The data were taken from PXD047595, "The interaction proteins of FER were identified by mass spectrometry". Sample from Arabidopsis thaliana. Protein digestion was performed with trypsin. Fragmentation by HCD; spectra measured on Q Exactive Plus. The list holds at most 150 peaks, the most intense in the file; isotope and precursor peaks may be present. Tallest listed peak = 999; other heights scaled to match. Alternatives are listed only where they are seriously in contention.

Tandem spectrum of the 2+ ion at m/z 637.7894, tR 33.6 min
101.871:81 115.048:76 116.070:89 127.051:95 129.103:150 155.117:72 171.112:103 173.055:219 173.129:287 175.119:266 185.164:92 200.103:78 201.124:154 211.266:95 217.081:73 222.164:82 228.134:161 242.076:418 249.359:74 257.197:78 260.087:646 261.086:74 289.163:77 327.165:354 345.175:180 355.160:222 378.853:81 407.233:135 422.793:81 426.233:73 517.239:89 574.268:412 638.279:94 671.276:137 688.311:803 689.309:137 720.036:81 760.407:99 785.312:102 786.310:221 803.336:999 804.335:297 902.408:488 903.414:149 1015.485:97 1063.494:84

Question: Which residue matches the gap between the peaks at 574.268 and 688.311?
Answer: The step is 114.043; asparagine (N) has residue mass 114.043 and matches it.

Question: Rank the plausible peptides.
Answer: GDSLVDNGNNNR
Reliability: 99%

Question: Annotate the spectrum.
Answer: 173.055 = b2; 173.129 = int(SL-CO); 175.119 = y1; 201.124 = int(SL); 242.076 = b3-H2O; 260.087 = b3; 289.163 = y2; 355.160 = b4-H2O; 517.239 = y4; 574.268 = y5; 671.276 = y6-NH3; 688.311 = y6; 689.309 = y6 13C; 786.310 = y7-NH3; 803.336 = y7; 804.335 = y7 13C; 902.408 = y8; 903.414 = y8 13C; 1015.485 = y9

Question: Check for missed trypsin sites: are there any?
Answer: There are none.

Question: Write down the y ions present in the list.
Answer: y1, y2, y4, y5, y6, y7, y8 and y9.